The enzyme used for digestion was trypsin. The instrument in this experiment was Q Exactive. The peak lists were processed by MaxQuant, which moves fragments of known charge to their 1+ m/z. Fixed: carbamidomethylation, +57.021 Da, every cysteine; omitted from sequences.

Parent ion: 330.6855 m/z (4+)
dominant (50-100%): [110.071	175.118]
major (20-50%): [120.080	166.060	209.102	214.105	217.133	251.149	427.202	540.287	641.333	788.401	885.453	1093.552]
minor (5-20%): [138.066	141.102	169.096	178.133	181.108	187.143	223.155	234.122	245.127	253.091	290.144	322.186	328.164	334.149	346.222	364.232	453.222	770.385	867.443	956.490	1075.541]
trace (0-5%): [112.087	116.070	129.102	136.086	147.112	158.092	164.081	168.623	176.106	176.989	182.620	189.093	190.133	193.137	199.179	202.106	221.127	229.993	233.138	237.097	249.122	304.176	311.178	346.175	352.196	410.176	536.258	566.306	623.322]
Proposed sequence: LLHAPFTLHDR
Certainty: 0.99
Formula: C61H94N18O15
Calculated monoisotopic mass: 1318.7146 Da
Error: -1.3 ppm
Explained intensity: 85%
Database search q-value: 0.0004
Peak identities: 110.071 -> imm. H; 175.118 -> y1; 251.149 -> LH internal; 427.202 -> y3; 641.333 -> y5; 788.401 -> y6; 120.080 -> imm. F; 885.453 -> y7; 540.287 -> y4; 1093.552 -> y9; 214.105 -> y3^2; 209.102 -> HA internal; 217.133 -> PF-28 internal; 290.144 -> y2; 322.186 -> LHA internal; 364.232 -> b3; 181.108 -> HA-28 internal; 223.155 -> LH-28 internal; 141.102 -> AP-28 internal; 245.127 -> PF internal; 867.443 -> y7-18; 169.096 -> AP internal; 770.385 -> y6-18; 253.091 -> HD internal; 328.164 -> PFT-18 internal; 1075.541 -> y9-18; 453.222 -> HAPF internal; 346.222 -> b3-18; 956.490 -> y8; 623.322 -> y5-18; 346.175 -> PFT internal; 410.176 -> y3-17; 249.122 -> FT internal; 221.127 -> FT-28 internal; 112.087 -> imm. R-17; 182.620 -> b3^2; 158.092 -> y1-17; 199.179 -> a2; 352.196 -> TLH internal